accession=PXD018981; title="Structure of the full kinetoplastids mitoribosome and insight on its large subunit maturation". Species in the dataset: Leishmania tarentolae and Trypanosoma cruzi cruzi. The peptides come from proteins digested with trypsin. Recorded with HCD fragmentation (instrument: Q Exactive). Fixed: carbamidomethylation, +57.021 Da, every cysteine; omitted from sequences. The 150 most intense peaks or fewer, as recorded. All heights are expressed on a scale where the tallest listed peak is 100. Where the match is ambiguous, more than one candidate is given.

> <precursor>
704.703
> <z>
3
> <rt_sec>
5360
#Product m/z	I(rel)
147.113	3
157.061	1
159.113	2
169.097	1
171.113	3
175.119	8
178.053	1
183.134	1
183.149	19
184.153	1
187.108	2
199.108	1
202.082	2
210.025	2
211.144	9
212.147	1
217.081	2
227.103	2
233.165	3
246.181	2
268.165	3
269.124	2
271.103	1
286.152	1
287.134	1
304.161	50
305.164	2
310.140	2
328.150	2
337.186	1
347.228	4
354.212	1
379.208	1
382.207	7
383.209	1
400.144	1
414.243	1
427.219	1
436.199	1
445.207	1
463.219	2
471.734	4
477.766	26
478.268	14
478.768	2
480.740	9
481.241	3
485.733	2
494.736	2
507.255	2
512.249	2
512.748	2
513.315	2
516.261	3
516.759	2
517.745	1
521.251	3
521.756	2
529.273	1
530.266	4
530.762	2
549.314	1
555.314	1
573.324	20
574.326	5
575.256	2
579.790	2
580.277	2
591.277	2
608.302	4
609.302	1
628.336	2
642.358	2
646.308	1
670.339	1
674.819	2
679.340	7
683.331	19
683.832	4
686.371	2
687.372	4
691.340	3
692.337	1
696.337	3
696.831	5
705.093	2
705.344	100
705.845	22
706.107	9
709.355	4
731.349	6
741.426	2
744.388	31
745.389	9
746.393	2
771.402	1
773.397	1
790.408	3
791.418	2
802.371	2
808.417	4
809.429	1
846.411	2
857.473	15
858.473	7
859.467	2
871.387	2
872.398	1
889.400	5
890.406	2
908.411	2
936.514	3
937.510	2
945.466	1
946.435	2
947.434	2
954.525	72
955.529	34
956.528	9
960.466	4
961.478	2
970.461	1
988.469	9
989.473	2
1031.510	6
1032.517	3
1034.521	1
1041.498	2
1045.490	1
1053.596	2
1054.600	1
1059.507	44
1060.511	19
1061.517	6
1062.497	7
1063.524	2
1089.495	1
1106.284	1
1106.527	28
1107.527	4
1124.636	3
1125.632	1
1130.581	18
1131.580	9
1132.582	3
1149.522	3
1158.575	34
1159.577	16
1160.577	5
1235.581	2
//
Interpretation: GGSSELDRSVAVPLGNPETVK (99%)
Formula: C89H150N26O33
Monoisotopic mass: 2111.0859 Da
Matched intensity: 58%
Bonds covered: 13 of 20
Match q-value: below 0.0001
Protein's organism: Leishmania tarentolae
Observed mass: 2111.087 Da
Residues the ladder does not order: G1-S3, S4-R8, P17-E18
Marked peaks:
y1	147.113
int. SV-CO	159.113
int. SV-H2O	169.097
int. VA	171.113
int. PL-CO	183.149
int. PL-CO 13C	184.153
int. SV	187.108
b3	202.082
int. PL	211.144
int. PL 13C	212.147
int. SE	217.081
int. PE	227.103
y2	246.181
int. AVP	268.165
int. GNP	269.124
b4-H2O	271.103
int. PET-H2O	310.140
int. PET	328.150
y3	347.228
int. PLGN	382.207
int. PLGN 13C	383.209
b5-H2O	400.144
int. RSVA	414.243
int. PETV	427.219
b9-H2O 2+	436.199
b9 2+	445.207
y9 2+	477.766
y9 2+ 13C	478.268
y9 2+ 13C2	478.768
b10-H2O 2+	485.733
b10 2+	494.736
b11-H2O 2+	521.251
b11-H2O 2+ 13C	521.756
y5-H2O	555.314
y5	573.324
y5 13C	574.326
b12 2+	579.790
int. PLGNPE	608.302
int. PLGNPE 13C	609.302
y6-NH3	670.339
y6	687.372
y7	744.388
y7 13C	745.389
y7 13C2	746.393
b8	802.371
y8	857.473
y8 13C	858.473
b9-H2O	871.387
b9-H2O 13C	872.398
b9	889.400
b9 13C	890.406
y9-H2O	936.514
y9-H2O 13C	937.510
y9	954.525
y9 13C	955.529
y9 13C2	956.528
b10-H2O	970.461
b10	988.469
b10 13C	989.473
a11	1031.510
a11 13C	1032.517
b11-H2O	1041.498
y10	1053.596
y10 13C	1054.600
b11	1059.507
b11 13C	1060.511
b11 13C2	1061.517
y11	1124.636
y11 13C	1125.632
a12	1130.581
a12 13C	1131.580
a12 13C2	1132.582
b12	1158.575
b12 13C	1159.577
b12 13C2	1160.577
Another precursor seems to contribute: TPFRNDFLDER/2 at m/z 705.34, with y1 175.119, b2 199.108, y2 304.161, y5 679.340, b6 731.349, y7 908.411, b9 1106.527